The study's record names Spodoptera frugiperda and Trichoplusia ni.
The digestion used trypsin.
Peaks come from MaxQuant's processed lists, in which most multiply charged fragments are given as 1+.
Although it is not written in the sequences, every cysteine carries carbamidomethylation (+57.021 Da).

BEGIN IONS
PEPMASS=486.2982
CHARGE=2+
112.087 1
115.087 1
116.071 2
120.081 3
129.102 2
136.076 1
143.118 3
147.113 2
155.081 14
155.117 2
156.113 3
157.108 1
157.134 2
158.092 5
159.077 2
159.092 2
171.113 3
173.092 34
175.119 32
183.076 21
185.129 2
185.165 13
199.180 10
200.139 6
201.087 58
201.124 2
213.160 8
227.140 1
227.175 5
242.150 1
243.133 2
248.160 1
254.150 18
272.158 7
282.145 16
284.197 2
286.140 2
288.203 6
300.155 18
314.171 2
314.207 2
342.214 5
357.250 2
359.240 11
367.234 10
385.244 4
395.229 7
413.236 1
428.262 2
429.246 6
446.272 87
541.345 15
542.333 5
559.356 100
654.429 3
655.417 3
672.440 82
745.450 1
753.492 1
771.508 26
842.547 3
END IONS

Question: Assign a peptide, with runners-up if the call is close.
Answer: {"EAVLLSALR": "confident"}

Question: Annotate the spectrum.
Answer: 112.087 immonium R-NH3, 143.118 internal-AV-CO, 157.108 y(1)-H2O, 157.134 internal-AL-CO, 158.092 y(1)-NH3, 159.077 internal-SA, 171.113 internal-AV, 173.092 a(2), 175.119 y(1), 183.076 b(2)-H2O, 185.129 internal-AL, 185.165 internal-VL-CO, 199.180 internal-LL-CO, 201.087 b(2), 201.124 internal-LS, 213.160 internal-VL, 227.175 internal-LL, 272.158 a(3), 282.145 b(3)-H2O, 284.197 internal-AVL, 288.203 y(2), 300.155 b(3), 314.207 internal-LLS, 342.214 y(3)-NH3, 359.240 y(3), 385.244 a(4), 395.229 b(4)-H2O, 413.236 b(4), 428.262 y(4)-H2O, 429.246 y(4)-NH3, 446.272 y(4), 541.345 y(5)-H2O, 542.333 y(5)-NH3, 559.356 y(5), 654.429 y(6)-H2O, 655.417 y(6)-NH3, 672.440 y(6), 753.492 y(7)-H2O, 771.508 y(7), 842.547 y(8)

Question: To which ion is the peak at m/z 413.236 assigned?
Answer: The peak at m/z 413.236 is assigned to b(4), which represents the first 4 residues (EAVL), charge 1+.

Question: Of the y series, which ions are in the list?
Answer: y1, y2, y3, y4, y5, y6, y7 and y8.

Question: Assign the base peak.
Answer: The signal at m/z 559.356 corresponds to y(5), namely the last 5 residues (LSALR), charge 1+.

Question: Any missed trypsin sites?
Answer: No, none.